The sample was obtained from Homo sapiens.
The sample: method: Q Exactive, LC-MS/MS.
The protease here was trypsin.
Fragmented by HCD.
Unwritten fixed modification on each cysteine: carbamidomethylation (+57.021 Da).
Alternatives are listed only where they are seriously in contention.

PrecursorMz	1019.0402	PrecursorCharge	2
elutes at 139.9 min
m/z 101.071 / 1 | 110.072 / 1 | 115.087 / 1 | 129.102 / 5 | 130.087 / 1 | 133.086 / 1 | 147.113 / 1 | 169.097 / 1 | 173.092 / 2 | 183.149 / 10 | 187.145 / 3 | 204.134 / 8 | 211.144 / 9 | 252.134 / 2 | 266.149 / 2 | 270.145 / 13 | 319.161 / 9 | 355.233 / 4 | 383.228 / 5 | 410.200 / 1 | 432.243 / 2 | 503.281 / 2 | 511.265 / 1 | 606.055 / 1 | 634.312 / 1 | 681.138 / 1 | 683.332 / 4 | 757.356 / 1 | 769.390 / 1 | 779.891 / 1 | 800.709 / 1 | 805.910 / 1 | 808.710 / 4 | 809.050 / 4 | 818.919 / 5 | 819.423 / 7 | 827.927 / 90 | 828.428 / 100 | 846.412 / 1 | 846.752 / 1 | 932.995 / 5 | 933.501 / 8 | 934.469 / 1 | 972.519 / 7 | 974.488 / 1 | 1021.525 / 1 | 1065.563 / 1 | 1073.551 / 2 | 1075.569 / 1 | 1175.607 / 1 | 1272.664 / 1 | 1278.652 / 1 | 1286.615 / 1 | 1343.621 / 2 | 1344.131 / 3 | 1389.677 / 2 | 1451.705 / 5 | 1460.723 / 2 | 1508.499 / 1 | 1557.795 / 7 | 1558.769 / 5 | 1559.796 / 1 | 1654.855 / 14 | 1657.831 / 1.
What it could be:
  TAPLPPASQTTPLQMALN[Deamidated]GK [confident]
PTMs: deamidation on N18 | Calculated mass: 2036.0612 Da | Error: +2.3 ppm | Matched intensity: 82% | Bond coverage: 10 of 19 | Source protein: Nuclear pore complex protein Nup98-Nup96 (NUP98, P52948) | Residues: 906-925 | Order not shown by the fragments: T1-A2, P6-T11, P12-M15
Peak assignments:
m/z 101.071 / 1 <imm Q> | 110.072 / 1 <none> | 115.087 / 1 <none> | 129.102 / 5 <y1-H2O> | 130.087 / 1 <y1-NH3> | 133.086 / 1 <none> | 147.113 / 1 <y1> | 169.097 / 1 <int AP> | 173.092 / 2 <b2> | 183.149 / 10 <int PL-CO> | 187.145 / 3 <none> | 204.134 / 8 <y2> | 211.144 / 9 <int PL> | 252.134 / 2 <b3-H2O> | 266.149 / 2 <int PPA> | 270.145 / 13 <b3> | 319.161 / 9 <y3> | 355.233 / 4 <a4> | 383.228 / 5 <b4> | 410.200 / 1 <none> | 432.243 / 2 <y4> | 503.281 / 2 <y5> | 511.265 / 1 <none> | 606.055 / 1 <none> | 634.312 / 1 <none> | 681.138 / 1 <none> | 683.332 / 4 <none> | 757.356 / 1 <none> | 769.390 / 1 <none> | 779.891 / 1 <none> | 800.709 / 1 <none> | 805.910 / 1 <none> | 808.710 / 4 <none> | 809.050 / 4 <none> | 818.919 / 5 <y16-H2O^2+> | 819.423 / 7 <y16-NH3^2+> | 827.927 / 90 <y16^2+> | 828.428 / 100 <y16^2+ iso1> | 846.412 / 1 <none> | 846.752 / 1 <none> | 932.995 / 5 <y18^2+> | 933.501 / 8 <y18^2+ iso1> | 934.469 / 1 <none> | 972.519 / 7 <y9> | 974.488 / 1 <none> | 1021.525 / 1 <none> | 1065.563 / 1 <b11> | 1073.551 / 2 <none> | 1075.569 / 1 <none> | 1175.607 / 1 <none> | 1272.664 / 1 <none> | 1278.652 / 1 <none> | 1286.615 / 1 <none> | 1343.621 / 2 <none> | 1344.131 / 3 <none> | 1389.677 / 2 <none> | 1451.705 / 5 <none> | 1460.723 / 2 <none> | 1508.499 / 1 <none> | 1557.795 / 7 <y15> | 1558.769 / 5 <none> | 1559.796 / 1 <none> | 1654.855 / 14 <y16> | 1657.831 / 1 <none>.